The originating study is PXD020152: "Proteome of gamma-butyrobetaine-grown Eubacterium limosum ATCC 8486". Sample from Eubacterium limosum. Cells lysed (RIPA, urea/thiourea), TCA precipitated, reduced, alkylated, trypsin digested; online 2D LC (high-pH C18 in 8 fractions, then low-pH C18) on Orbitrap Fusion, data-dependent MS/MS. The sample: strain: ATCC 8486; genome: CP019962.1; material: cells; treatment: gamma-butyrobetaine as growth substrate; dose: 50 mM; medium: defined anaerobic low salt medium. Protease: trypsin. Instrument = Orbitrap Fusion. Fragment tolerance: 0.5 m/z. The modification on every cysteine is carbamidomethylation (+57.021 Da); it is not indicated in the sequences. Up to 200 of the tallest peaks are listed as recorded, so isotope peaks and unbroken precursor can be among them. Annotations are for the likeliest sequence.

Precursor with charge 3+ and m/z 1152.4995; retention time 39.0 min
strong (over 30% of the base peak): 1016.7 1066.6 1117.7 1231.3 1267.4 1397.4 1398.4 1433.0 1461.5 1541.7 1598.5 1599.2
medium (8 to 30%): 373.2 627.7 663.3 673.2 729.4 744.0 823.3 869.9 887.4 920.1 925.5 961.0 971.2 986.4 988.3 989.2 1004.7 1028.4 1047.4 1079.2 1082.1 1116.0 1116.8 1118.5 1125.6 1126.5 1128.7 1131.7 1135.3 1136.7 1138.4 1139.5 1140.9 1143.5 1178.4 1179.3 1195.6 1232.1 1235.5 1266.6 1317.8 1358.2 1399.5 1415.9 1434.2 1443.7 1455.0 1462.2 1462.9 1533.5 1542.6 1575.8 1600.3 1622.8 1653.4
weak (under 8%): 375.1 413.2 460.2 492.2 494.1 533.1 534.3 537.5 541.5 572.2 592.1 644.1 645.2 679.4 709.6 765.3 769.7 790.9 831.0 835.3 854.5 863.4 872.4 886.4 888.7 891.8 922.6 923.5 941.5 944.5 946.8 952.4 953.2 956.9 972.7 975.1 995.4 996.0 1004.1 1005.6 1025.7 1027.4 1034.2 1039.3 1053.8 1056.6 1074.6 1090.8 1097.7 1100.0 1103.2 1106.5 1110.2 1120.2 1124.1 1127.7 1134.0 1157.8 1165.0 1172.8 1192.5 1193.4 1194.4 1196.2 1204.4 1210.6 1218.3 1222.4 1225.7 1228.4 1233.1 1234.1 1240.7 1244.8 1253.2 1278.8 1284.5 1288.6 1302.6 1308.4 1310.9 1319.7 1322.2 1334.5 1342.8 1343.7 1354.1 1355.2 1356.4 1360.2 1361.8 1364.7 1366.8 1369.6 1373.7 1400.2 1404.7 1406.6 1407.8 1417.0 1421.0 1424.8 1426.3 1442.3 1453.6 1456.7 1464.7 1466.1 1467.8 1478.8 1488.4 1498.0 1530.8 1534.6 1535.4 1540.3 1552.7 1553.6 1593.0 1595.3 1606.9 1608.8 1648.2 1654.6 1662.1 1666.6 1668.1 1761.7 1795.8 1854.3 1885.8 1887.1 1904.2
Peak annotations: {"373.2": "y3", "673.2": "y5", "887.4": "y7", "986.4": "y8", "1172.8": "y9", "1415.9": "y11", "1530.8": "y12", "988.3": "y16^2", "1016.7": "y17^2", "1116.0": "y19^2", "1195.6": "y20^2", "1231.3": "y21^2", "1266.6": "y22^2", "1397.4": "y24^2", "1433.0": "y25^2", "1461.5": "y26^2", "1598.5": "y28^2", "375.1": "b3", "663.3": "b6", "823.3": "b7", "995.4": "b9", "1552.7": "b15", "1235.5": "b22^2", "1533.5": "b27-H2O^2", "1417.0": "y11 M+1", "1553.6": "b15 M+1"}
Best candidate: CVDCGACTAACVVGALEMDENWVLTYHPEK, probability 0.98
Mods: only the fixed ones; Elemental formula: C145H223N39O49S5; Mass error: +0.2 ppm; Intensity explained: 27%; Cleavages seen: 20 of 29; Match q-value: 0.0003; Precursor neutral mass: 3454.477 Da; Stretches of unproven order: C1-V2, L16-M18, E20-N21, L24-T25, Y26-H27, P28-K30